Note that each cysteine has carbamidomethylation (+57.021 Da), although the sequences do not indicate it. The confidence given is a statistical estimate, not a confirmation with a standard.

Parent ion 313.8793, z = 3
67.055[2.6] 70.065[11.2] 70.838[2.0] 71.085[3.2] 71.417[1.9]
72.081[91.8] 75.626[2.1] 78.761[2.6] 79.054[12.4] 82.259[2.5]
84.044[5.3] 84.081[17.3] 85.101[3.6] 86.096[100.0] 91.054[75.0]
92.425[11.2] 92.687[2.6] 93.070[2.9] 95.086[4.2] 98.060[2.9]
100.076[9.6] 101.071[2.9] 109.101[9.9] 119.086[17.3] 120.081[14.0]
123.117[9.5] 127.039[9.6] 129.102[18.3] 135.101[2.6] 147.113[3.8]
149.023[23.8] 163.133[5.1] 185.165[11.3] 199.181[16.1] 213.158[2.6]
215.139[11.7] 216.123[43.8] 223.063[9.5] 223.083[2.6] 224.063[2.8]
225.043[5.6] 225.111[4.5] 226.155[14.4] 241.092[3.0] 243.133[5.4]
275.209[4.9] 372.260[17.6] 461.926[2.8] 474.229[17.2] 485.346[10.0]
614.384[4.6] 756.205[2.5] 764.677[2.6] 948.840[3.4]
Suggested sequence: VLLELPKK
Confidence: high, 99%
Elemental formula: C45H82N10O11
Error: -0.4 ppm
Cleavages seen: 6 of 7
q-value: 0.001
Source protein: Adenylosuccinate lyase (purB, P56468)
Residues: 357-364
Organism: Helicobacter pylori
Measured neutral mass: 938.616 Da
Order not shown by the fragments: V1-L2
Interpreted peaks:
m/z 70.065: immonium P
m/z 72.081: immonium V
m/z 84.044: immonium E-H2O
m/z 84.081: immonium K-NH3
m/z 86.096: immonium L/I
m/z 129.102: y1-H2O
m/z 147.113: y1
m/z 185.165: a2
m/z 213.158: b2
m/z 275.209: y2
m/z 372.260: y3
m/z 485.346: y4
m/z 614.384: y5

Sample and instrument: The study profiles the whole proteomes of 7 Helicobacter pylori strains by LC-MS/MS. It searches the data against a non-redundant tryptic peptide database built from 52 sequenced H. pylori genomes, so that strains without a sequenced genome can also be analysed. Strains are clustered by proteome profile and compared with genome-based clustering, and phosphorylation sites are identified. Sample details: organism: Helicobacter pylori. Protein cleavage by trypsin.